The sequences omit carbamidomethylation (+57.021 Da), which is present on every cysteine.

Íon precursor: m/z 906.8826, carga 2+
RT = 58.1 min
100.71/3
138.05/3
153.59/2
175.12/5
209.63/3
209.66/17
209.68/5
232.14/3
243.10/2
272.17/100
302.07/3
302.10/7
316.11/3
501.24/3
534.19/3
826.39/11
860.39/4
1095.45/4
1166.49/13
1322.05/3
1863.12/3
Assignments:
175.12: y1 +R
232.14: y2 +G
1095.45: y10
1166.49: y11 +A
534.19: b5
Potential peptides: {"AM[+15.9949]DEAIAAM[+15.9949]NGMDLDGR": 0.50, "AM[+15.9949]DEAIAAMNGM[+15.9949]DLDGR": 0.40}
Same sequence; the site is what is uncertain.

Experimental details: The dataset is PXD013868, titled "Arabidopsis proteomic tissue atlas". The sample is from Arabidopsis thaliana. Sample details: strain: Columbia-0; genotype: wild type. The protease here was trypsin. The instrument was Q Exactive HF, and the fragmentation method was HCD.